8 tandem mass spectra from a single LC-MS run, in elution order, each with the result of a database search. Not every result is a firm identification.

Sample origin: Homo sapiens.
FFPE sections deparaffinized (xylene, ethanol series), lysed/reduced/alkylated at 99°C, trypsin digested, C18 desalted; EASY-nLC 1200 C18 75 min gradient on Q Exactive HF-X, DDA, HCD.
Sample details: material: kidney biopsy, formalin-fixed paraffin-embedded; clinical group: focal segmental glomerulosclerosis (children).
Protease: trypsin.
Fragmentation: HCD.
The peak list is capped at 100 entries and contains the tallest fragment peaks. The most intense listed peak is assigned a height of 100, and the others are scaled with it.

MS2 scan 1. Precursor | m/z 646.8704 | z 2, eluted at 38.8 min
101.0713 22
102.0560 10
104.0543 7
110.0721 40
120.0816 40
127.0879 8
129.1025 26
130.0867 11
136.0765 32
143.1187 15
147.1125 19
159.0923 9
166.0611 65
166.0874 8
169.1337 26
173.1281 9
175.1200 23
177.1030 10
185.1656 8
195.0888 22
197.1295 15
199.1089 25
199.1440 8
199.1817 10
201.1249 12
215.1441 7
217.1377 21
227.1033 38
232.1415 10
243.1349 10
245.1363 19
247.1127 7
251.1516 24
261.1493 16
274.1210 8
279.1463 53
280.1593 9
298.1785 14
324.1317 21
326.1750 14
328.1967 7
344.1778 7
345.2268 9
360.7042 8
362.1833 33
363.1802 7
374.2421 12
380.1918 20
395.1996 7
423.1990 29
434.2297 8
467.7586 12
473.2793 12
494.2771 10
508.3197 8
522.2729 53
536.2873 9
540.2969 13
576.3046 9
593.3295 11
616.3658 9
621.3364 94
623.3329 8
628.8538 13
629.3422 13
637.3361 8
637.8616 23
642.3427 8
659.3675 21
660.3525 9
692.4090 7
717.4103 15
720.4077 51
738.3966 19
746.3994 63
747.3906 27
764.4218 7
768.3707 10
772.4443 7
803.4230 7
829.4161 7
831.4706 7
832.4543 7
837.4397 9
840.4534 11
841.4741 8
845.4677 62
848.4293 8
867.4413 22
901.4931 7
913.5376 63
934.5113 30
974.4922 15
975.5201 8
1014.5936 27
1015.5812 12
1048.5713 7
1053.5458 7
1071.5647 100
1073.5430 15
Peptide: [Formyl]-HLTPVTLELGGK (0.85); alternatively something unlisted (0.15)
Modified residues: formylation on the N-terminus; Error: +9.8 ppm; Share of listed intensity explained: 32%; Cleavages seen: 7 of 11; Measured neutral mass: 1291.726 Da
Labelled peaks:
m/z 147.11: y1
m/z 374.24: y4
m/z 616.37: y6
m/z 717.41: y7
m/z 913.54: y9
m/z 1014.59: y10
m/z 166.06: b1
m/z 279.15: b2
m/z 380.19: b3
m/z 576.30: b5
m/z 129.10: y1-H2O
m/z 130.09: y1-NH3
m/z 362.18: b3-H2O
m/z 772.44: b7-H2O
m/z 901.49: b8-H2O
m/z 1071.56: b10-H2O
m/z 536.29: b10-H2O(2+)
m/z 251.15: a2
m/z 637.86: precursor-H2O(2+)
m/z 298.18: internal-TPV
m/z 102.06: E immonium
m/z 110.07: H immonium

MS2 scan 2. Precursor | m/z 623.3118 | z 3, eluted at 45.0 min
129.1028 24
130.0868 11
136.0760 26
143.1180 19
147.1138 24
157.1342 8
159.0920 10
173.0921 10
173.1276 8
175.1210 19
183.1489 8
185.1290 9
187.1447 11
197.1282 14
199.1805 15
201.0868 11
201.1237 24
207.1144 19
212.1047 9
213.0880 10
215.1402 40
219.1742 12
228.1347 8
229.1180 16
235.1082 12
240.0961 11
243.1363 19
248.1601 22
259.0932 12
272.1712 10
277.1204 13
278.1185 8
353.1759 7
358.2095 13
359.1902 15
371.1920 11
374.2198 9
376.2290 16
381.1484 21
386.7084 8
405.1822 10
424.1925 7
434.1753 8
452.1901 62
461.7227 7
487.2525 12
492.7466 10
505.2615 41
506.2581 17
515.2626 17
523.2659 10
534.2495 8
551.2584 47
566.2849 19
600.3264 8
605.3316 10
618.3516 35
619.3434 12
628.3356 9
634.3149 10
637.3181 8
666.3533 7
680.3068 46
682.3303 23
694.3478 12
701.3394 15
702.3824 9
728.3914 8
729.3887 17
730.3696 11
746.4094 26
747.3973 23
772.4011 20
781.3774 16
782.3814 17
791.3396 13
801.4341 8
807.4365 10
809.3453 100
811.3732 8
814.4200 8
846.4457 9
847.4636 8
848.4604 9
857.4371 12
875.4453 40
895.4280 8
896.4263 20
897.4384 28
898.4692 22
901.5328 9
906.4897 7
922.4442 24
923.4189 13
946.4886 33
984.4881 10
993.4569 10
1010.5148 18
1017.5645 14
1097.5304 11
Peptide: [Formyl]-HSQAVEELAEQLEQTK (0.70); alternatively HS[Formyl]QAVEELAEQLEQTK (0.05); alternatively something unlisted (0.25)
Positional isomers that this scan does not fully resolve.
Measured neutral mass: 1866.914 Da
Labelled peaks, taking the likeliest candidate:
m/z 147.11: y1
m/z 248.16: y2
m/z 505.26: y4
m/z 618.35: y5
m/z 746.41: y6
m/z 875.45: y7
m/z 946.49: y8
m/z 381.15: b3
m/z 452.19: b4
m/z 551.26: b5
m/z 680.31: b6
m/z 809.35: b7
m/z 405.18: b7(2+)
m/z 922.44: b8
m/z 461.72: b8(2+)
m/z 993.46: b9
m/z 682.33: b12(2+)
m/z 129.10: y1-H2O
m/z 130.09: y1-NH3
m/z 358.21: y3-H2O
m/z 359.19: y3-NH3
m/z 487.25: y4-H2O
m/z 600.33: y5-H2O
m/z 728.39: y6-H2O
m/z 729.39: y6-NH3
m/z 857.44: y7-H2O
m/z 434.18: b4-H2O
m/z 791.34: b7-H2O
m/z 424.19: a4
m/z 523.27: a5
m/z 157.13: internal-LA-CO
m/z 173.09: internal-AE-CO
m/z 185.13: internal-LA
m/z 201.09: internal-AE
m/z 201.12: internal-VE-CO
m/z 215.14: internal-EL-CO
m/z 229.12: internal-VE
m/z 243.14: internal-EL
m/z 259.09: internal-EE
m/z 371.19: internal-EQL

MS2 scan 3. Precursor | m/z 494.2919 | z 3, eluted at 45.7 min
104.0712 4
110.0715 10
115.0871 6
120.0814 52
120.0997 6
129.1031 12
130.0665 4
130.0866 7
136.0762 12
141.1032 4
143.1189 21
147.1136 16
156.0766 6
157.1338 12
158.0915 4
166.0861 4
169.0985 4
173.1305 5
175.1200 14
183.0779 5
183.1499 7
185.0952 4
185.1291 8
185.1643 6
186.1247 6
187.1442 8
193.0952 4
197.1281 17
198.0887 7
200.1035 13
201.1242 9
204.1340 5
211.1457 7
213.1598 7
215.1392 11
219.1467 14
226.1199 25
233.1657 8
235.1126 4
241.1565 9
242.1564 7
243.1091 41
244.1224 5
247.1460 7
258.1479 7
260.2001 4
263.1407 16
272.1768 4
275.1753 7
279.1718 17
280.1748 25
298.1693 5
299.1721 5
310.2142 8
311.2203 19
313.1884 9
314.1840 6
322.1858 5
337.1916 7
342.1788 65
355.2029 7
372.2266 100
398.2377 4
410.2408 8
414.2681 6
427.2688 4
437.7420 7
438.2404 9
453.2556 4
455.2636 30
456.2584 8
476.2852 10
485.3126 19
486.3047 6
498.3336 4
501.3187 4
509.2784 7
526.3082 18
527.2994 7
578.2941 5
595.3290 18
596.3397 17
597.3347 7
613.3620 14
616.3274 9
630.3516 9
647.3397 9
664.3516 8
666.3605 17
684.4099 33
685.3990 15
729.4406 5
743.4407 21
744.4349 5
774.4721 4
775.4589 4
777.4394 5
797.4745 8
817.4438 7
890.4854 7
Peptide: [Carbamidomethyl]-ANVIASALAQIPQK (0.75); alternatively something unlisted (0.25)
Measured neutral mass: 1479.854 Da
Labelled peaks:
m/z 147.11: y1
m/z 275.18: y2
m/z 372.23: y3
m/z 485.31: y4
m/z 613.36: y5
m/z 684.41: y6
m/z 797.47: y7
m/z 243.11: b2
m/z 342.18: b3
m/z 455.26: b4
m/z 526.31: b5
m/z 129.10: y1-H2O
m/z 130.09: y1-NH3
m/z 258.15: y2-NH3
m/z 355.20: y3-NH3
m/z 596.34: y5-NH3
m/z 438.24: b4-NH3
m/z 509.28: b5-NH3
m/z 595.33: b6-H2O
m/z 666.36: b7-H2O
m/z 314.18: a3
m/z 427.27: a4
m/z 313.19: internal-LAQ
m/z 410.24: internal-AQIP

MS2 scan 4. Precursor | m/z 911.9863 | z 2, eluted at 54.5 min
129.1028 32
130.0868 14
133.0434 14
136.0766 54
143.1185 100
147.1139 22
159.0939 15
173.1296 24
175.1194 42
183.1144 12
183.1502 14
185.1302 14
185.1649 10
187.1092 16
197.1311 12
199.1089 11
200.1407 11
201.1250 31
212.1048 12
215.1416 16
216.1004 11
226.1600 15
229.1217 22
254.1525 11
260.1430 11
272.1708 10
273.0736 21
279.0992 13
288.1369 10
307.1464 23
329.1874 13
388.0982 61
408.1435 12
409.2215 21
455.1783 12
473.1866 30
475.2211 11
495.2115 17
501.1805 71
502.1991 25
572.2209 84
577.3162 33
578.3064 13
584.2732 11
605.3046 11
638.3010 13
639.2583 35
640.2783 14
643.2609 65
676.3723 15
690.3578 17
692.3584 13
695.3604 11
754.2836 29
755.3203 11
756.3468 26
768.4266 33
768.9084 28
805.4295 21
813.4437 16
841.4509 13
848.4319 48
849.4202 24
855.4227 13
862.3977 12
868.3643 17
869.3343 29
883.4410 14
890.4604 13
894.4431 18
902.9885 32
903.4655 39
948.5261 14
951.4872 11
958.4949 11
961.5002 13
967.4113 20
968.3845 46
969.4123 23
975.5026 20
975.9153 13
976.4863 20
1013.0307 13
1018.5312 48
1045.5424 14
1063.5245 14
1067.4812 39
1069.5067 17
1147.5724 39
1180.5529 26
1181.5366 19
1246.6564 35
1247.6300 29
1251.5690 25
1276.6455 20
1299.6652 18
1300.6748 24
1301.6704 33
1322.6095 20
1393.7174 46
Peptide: TWK[Methyl]FVEGLPINDFSR (0.90)
Modified residues: methylation on K3; Error: +9.1 ppm; Share of listed intensity explained: 23%; Cleavages seen: 10 of 14; Source protein: Malate dehydrogenase, cytoplasmic (MDH1, P40925); Measured neutral mass: 1821.958 Da
Labelled peaks:
m/z 175.12: y1
m/z 409.22: y3
m/z 638.30: y5
m/z 848.43: y7
m/z 961.50: y8
m/z 1018.53: y9
m/z 1147.57: y10
m/z 1246.66: y11
m/z 1393.72: y12
m/z 768.43: y13(2+)
m/z 288.14: b2
m/z 577.32: b4
m/z 676.37: b5
m/z 805.43: b6
m/z 958.49: b8-NH3
m/z 260.14: a2
m/z 902.99: precursor-H2O(2+)
m/z 903.47: precursor-NH3(2+)
m/z 159.09: W immonium

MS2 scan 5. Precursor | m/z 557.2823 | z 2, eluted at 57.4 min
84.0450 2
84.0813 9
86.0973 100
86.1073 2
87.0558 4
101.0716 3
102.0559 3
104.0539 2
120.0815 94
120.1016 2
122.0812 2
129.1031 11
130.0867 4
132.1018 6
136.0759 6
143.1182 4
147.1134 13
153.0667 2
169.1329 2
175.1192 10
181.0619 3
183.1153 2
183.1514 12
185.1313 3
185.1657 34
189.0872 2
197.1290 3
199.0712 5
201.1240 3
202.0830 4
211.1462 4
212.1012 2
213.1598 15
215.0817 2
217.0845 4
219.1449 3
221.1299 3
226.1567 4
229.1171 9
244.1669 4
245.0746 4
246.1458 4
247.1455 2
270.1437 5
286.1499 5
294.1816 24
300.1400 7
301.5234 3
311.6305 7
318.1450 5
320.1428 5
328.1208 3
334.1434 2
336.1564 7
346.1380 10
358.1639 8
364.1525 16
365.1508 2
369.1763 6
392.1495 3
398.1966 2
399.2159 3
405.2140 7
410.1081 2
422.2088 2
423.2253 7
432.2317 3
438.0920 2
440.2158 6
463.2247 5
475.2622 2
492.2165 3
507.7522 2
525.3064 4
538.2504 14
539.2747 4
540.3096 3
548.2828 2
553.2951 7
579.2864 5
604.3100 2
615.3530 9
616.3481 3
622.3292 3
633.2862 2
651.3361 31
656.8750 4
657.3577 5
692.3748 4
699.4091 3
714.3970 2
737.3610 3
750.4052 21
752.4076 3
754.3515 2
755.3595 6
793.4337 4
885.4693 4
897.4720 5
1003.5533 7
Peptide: [Formyl]-STFVLDEFK (0.85); alternatively something unlisted (0.15)
Modified residues: formylation on the N-terminus; Error: +9.9 ppm; Share of listed intensity explained: 63%; Cleavages seen: 7 of 8; Source protein: Elongation factor 1-gamma (EEF1G, P26641); Measured neutral mass: 1112.550 Da
Labelled peaks:
m/z 147.11: y1
m/z 294.18: y2
m/z 423.23: y3
m/z 538.25: y4
m/z 651.34: y5
m/z 750.41: y6
m/z 897.47: y7
m/z 217.08: b2
m/z 364.15: b3
m/z 463.22: b4
m/z 129.10: y1-H2O
m/z 130.09: y1-NH3
m/z 405.21: y3-H2O
m/z 199.07: b2-H2O
m/z 346.14: b3-H2O
m/z 189.09: a2
m/z 336.16: a3
m/z 185.17: internal-VL-CO
m/z 201.12: internal-LD-CO
m/z 213.16: internal-VL
m/z 229.12: internal-LD
m/z 247.15: internal-FV
m/z 358.16: internal-LDE
m/z 392.15: internal-DEF
m/z 84.05: E-H2O immonium
m/z 84.08: K-NH3 immonium
m/z 86.10: L/I immonium
m/z 102.06: E immonium
m/z 120.08: F immonium

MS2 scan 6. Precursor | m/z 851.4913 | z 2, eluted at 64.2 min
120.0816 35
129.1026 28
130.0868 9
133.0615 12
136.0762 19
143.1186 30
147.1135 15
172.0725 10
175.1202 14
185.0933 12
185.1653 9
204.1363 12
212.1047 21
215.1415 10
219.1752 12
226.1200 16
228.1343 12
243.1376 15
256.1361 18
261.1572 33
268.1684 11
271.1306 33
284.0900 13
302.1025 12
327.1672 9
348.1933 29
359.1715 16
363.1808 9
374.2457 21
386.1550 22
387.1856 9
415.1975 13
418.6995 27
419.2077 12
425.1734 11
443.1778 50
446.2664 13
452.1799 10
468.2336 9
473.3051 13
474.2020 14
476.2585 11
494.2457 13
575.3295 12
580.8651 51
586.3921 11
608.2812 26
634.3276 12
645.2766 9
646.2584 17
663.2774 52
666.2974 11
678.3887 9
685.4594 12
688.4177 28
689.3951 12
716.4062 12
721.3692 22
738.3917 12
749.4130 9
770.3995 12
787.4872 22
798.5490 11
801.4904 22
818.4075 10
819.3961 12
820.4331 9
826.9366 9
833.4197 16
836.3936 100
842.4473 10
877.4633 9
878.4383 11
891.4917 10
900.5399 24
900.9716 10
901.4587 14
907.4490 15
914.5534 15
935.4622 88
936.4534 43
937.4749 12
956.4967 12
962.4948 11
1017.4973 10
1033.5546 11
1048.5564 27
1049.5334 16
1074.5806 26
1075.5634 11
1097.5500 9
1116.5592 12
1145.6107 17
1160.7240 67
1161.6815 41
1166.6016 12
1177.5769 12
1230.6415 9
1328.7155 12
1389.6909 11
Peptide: [Formyl]-IEDGVPQHLVLVLGGK (0.90)
Modified residues: formylation on the N-terminus; Error: +12.9 ppm; Share of listed intensity explained: 29%; Cleavages seen: 12 of 15; Source protein: Collagen alpha-3(VI) chain (COL6A3, P12111); Measured neutral mass: 1700.968 Da
Labelled peaks:
m/z 147.11: y1
m/z 204.14: y2
m/z 261.16: y3
m/z 374.25: y4
m/z 473.31: y5
m/z 586.39: y6
m/z 685.46: y7
m/z 798.55: y8
m/z 1160.72: y11
m/z 580.87: y11(2+)
m/z 716.41: y14(2+)
m/z 271.13: b2
m/z 386.16: b3
m/z 443.18: b4
m/z 1017.50: b9
m/z 1116.56: b10
m/z 1328.72: b12
m/z 129.10: y1-H2O
m/z 130.09: y1-NH3
m/z 425.17: b4-H2O
m/z 243.14: a2
m/z 228.13: internal-LGG
m/z 363.18: internal-PQH
m/z 476.26: internal-PQHL
m/z 575.33: internal-PQHLV
m/z 688.42: internal-PQHLVL

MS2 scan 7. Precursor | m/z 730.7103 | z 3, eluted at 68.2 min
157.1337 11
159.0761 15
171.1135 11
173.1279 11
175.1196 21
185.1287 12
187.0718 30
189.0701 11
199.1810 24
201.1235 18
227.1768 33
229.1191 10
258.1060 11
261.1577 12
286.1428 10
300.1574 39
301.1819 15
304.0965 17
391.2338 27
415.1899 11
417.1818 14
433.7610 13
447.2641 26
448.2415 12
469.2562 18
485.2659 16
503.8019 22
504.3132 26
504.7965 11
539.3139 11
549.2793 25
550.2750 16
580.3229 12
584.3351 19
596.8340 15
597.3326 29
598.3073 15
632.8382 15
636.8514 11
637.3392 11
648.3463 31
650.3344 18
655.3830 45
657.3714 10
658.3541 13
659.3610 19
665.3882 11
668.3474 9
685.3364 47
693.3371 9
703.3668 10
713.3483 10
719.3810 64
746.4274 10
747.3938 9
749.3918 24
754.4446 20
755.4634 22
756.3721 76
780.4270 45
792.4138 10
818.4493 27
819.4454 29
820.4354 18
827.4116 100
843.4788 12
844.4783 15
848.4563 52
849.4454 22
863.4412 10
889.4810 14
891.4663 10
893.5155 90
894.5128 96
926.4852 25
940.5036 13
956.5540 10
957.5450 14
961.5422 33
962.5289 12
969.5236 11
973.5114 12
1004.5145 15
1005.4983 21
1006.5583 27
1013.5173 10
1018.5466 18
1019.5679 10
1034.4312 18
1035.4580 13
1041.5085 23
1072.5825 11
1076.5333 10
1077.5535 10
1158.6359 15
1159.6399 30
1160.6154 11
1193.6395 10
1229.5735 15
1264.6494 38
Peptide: not identified
Measured neutral mass: 2189.109 Da

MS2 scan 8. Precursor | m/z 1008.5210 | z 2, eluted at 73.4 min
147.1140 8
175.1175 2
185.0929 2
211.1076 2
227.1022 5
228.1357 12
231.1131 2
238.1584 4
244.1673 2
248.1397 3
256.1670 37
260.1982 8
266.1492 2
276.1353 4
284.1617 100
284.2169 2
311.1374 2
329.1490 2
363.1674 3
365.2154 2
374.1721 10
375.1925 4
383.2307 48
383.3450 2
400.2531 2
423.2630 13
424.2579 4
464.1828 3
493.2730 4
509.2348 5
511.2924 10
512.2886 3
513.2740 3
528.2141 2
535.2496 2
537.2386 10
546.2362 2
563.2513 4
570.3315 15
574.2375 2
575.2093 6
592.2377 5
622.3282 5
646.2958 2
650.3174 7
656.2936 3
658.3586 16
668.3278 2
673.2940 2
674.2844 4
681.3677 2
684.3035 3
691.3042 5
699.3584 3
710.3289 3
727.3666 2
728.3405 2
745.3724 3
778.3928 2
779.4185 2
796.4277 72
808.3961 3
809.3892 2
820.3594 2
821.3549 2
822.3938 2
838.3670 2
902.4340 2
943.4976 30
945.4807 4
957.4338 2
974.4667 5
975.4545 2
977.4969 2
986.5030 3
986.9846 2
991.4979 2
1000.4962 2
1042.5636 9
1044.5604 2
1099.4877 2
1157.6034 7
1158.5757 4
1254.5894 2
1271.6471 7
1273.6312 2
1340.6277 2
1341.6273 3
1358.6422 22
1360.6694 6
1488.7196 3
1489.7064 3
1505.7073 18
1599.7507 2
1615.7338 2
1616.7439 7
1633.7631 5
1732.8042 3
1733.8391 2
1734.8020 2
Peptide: [Formyl]-VGVVQFSNDVFPEFYLK (0.90)
Modified residues: formylation on the N-terminus; Error: +11.6 ppm; Share of listed intensity explained: 69%; Cleavages seen: 14 of 16; Source protein: Collagen alpha-3(VI) chain (COL6A3, P12111); Measured neutral mass: 2015.027 Da
Labelled peaks:
m/z 147.11: y1
m/z 260.20: y2
m/z 423.26: y3
m/z 570.33: y4
m/z 796.43: y6
m/z 943.50: y7
m/z 1042.56: y8
m/z 1157.60: y9
m/z 1271.65: y10
m/z 185.09: b2
m/z 284.16: b3
m/z 383.23: b4
m/z 511.29: b5
m/z 658.36: b6
m/z 974.47: b9
m/z 681.37: y5-H2O
m/z 513.27: y8-NH3(2+)
m/z 1341.63: y11-NH3
m/z 1488.72: y12-NH3
m/z 808.40: y13-H2O(2+)
m/z 266.15: b3-H2O
m/z 365.22: b4-H2O
m/z 493.27: b5-H2O
m/z 957.43: b9-NH3
m/z 256.17: a3
m/z 227.10: internal-PE
m/z 228.14: internal-VQ
m/z 248.14: internal-QF-CO
m/z 276.14: internal-QF
m/z 329.15: internal-NDV
m/z 363.17: internal-QFS
m/z 374.17: internal-FPE
m/z 464.18: internal-FSND
m/z 537.24: internal-PEFY
m/z 650.32: internal-PEFYL